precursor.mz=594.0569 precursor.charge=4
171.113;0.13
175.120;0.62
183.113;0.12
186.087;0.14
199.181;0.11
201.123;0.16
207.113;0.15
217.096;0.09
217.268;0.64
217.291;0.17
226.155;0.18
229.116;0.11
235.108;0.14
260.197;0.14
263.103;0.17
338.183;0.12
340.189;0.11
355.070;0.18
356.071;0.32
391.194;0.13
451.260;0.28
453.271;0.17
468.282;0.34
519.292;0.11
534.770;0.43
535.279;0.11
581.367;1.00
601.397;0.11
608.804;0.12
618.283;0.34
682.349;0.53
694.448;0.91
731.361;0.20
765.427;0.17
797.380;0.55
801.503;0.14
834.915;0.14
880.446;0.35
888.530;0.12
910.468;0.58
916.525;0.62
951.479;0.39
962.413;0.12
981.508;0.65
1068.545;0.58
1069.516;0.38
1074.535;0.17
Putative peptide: KPEILIFDDSFSALDYKTDR
Confidence: near certain, 99%
Also possible: -
PTMs: none | Molecular formula: C108H165N25O35 | Calculated mass: 2372.1900 Da | Mass error: +3.6 ppm | Explained intensity: 58% | Bonds covered: 12 of 19 | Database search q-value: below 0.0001 | From protein: ABC transporter ATP-binding protein (IGS65_003585, A0AAX1K4C0) | Taxon: Streptococcus mutans | Precursor neutral mass: 2372.198 Da
Annotation: 581.367 = b5+, 694.448 = b6+, 981.508 = y8+, 175.120 = y1+, 910.468 = y7+, 1068.545 = y9+, 797.380 = y6+, 682.349 = y5+, 534.770 = y9++, 468.282 = b4+, 451.260 = b4-NH3+, 226.155 = b2+, 453.271 = int(PEIL), 1074.535 = y18++, 263.103 = int(FD), 207.113 = int(SF-CO), 235.108 = int(SF), 391.194 = y3+, 519.292 = y4+, 340.189 = int(PEI), 217.096 = int(SF-H2O)

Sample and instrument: The sample was taken from Streptococcus mutans serotype C. The sample: material: cytoplasmic membrane; medium: Terleckyj defined medium; genotype: srtA deletion. The protease used was trypsin. The instrument was Q Exactive HF.